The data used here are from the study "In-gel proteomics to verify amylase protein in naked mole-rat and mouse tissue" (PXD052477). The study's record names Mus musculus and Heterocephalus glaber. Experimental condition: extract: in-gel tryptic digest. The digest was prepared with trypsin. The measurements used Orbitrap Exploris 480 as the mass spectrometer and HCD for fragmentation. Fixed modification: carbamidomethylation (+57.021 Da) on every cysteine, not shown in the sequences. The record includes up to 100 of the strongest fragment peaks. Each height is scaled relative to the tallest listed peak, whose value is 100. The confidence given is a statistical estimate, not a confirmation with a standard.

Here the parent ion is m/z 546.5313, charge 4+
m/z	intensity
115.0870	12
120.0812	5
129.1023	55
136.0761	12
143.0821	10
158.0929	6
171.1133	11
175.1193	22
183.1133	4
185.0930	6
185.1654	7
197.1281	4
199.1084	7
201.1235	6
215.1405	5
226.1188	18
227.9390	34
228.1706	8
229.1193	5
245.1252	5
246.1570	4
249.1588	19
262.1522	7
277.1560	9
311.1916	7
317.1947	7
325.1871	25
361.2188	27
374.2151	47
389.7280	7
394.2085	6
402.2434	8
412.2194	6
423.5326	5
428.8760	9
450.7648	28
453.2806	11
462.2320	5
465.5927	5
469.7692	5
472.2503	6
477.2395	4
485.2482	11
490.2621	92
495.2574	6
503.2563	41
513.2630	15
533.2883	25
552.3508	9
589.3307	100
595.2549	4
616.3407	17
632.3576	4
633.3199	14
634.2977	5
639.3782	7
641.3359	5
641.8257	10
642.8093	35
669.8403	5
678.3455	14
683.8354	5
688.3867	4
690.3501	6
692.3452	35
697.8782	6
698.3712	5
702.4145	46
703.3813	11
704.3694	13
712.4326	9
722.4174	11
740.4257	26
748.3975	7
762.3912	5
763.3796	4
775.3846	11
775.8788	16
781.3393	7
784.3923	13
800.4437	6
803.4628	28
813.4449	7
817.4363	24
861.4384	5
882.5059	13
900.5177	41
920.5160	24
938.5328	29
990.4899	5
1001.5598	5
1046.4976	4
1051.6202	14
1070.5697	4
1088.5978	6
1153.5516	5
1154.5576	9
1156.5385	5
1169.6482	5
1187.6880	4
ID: KDFIWGHREDVPSLEGAAR
Probability: 0.99
Modified residues: none
Mass error: +1.9 ppm
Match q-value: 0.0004
Measured neutral mass: 2182.096 Da
Fragment matches: y_1 at 175.1193, y_2 at 246.1570, y_3 at 317.1947, y_4 at 374.2151, y_5 at 503.2563, y_6 at 616.3407, y_7 at 703.3813, b_10^2 at 642.8093, b_10^3 at 428.8760, b_11^2 at 692.3452, b_13^2 at 784.3923, y_1-17 at 158.0929, y_5-18 at 485.2482, y_12-18^2 at 641.3359, y_12-17^2 at 641.8257, b_2-18 at 226.1188, b_10-17^2 at 634.2977, b_11-17^2 at 683.8354, b_13-18^2 at 775.3846, b_13-17^2 at 775.8788, imm F at 120.0812
Looks chimeric with: KVPQVSTPTLVEVSR (3+, m/z 547.32): b_2 at 228.1706, y_2 at 262.1522, y_3 at 361.2188, b_4 at 453.2806, y_4 at 490.2621, b_5 at 552.3508, y_5 at 589.3307, y_6 at 702.4145, y_7 at 803.4628, y_8 at 900.5177, b_9 at 938.5328, y_9 at 1001.5598, b_10 at 1051.6202, y_10 at 1088.5978